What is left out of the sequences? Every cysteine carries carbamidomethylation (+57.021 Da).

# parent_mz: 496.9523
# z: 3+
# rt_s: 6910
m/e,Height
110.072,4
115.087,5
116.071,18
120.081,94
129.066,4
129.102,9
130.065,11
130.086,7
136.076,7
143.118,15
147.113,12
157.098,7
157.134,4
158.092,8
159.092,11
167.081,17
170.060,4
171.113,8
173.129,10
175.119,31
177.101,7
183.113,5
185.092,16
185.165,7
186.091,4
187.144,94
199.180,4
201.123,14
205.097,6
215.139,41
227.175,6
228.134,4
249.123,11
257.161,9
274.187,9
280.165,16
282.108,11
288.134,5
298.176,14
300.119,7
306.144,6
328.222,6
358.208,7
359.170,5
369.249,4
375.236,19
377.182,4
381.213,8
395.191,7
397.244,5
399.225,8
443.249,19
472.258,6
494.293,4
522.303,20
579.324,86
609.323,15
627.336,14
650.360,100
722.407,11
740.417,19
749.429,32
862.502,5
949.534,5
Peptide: TLLDPSLVAGFTVR [99%]
Share of listed intensity explained: 84%
Bonds covered: 11 of 13
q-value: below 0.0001
Precursor neutral mass: 1487.835 Da
Annotated peaks: 650.360: y6, 120.081: imm(F), 187.144: a2, 579.324: y5, 215.139: b2, 749.429: y7, 175.119: y1, 522.303: y4, 375.236: y3, 740.417: b7, 443.249: b4, 167.081: internal PS-H2O, 185.092: internal PS, 280.165: internal PSL-H2O, 609.323: b6-H2O, 143.118: internal VA-CO, 298.176: internal PSL, 627.336: b6, 201.123: internal SL, 282.108: internal DPS-H2O, 722.407: b7-H2O, 249.123: internal FT, 173.129: internal SL-CO, 274.187: y2, 257.161: y2-NH3, 171.113: internal VA, 158.092: y1-NH3, 358.208: y3-NH3, 300.119: internal DPS, 157.098: internal PS-CO, 177.101: internal GF-CO, 328.222: b3, 205.097: internal GF, 306.144: internal GFT, 227.175: internal LL, 397.244: internal PSLV, 183.113: internal SL-H2O, 288.134: internal GFT-H2O, 129.066: internal AG, 377.182: internal AGFT, 199.180: internal LL-CO, 228.134: internal VAG

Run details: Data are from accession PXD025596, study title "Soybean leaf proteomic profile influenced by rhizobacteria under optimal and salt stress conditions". The material is from Glycine max. Experimental condition: material: leaf; setting: growth chamber, vermiculite; time: 28 days after planting. Protein cleavage by trypsin. Data were collected on Q Exactive HF.